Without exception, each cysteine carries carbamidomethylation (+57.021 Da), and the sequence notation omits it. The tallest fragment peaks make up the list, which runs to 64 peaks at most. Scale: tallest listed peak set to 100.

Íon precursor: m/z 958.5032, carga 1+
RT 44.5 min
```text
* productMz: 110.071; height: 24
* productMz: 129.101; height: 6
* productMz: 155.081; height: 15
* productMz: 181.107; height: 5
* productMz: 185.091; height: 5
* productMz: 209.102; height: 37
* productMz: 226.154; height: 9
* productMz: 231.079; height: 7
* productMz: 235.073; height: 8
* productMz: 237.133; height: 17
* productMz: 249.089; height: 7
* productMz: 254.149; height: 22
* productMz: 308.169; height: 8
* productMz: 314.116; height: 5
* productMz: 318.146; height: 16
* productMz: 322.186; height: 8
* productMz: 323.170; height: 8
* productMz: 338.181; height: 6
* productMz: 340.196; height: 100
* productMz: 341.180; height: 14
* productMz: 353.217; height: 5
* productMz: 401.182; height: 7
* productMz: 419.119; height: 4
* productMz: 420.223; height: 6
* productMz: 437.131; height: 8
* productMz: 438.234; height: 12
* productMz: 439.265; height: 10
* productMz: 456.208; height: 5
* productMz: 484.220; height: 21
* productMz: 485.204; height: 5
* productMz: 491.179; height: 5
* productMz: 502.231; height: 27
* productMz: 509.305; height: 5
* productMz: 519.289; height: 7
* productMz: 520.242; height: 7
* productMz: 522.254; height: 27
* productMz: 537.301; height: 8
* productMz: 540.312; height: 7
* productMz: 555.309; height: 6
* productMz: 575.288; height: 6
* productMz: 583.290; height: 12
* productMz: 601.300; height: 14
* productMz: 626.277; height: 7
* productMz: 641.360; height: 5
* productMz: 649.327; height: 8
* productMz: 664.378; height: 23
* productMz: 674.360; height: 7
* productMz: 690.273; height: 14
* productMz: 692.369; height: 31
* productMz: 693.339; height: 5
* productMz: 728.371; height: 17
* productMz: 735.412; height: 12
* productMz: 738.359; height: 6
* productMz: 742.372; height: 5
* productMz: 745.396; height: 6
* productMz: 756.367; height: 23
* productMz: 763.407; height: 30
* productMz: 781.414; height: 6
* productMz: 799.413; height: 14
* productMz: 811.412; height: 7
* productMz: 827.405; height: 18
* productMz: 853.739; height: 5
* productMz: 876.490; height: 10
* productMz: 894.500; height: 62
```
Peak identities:
340.20 → y3
439.27 → y4
540.31 → y5
641.36 → y6
318.15 → b3
520.24 → b5
756.37 → b7
827.41 → b8
322.19 → y3-H2O
254.15 → b3-CH4SO
401.18 → b4-H2O
502.23 → b5-H2O
555.31 → b6-CH4SO
601.30 → b6-H2O
692.37 → b7-CH4SO
738.36 → b7-H2O
763.41 → b8-CH4SO
728.37 → a7
799.41 → a8
894.50 → precursor-CH4SO
308.17 → int(VHA)
338.18 → int(TVH)
110.07 → H immonium
Plausible peptides: {"GLM[Oxidation]TTVHAI": 0.99}
Mods: oxidation on M3
Matched intensity: 54%
Backbone bonds with an ion: 6 of 8
Neutral mass: 957.496 Da
Stretches of unproven order: G1-M3

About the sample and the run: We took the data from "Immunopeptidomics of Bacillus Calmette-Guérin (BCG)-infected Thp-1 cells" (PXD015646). Recorded for this sample: organism: Homo sapiens infected with Mycobacterium bovis BCG; strain: THP-1; material: macrophage-like cells (PMA-differentiated); treatment: infection with BCG-GFP; extract: HLA class I-bound peptides (W6/32 immunoprecipitation); fraction: pooled even HPLC fractions. A protease was not used on the sample before the peptides were measured. Mass spectrometer used: Orbitrap Fusion Lumos.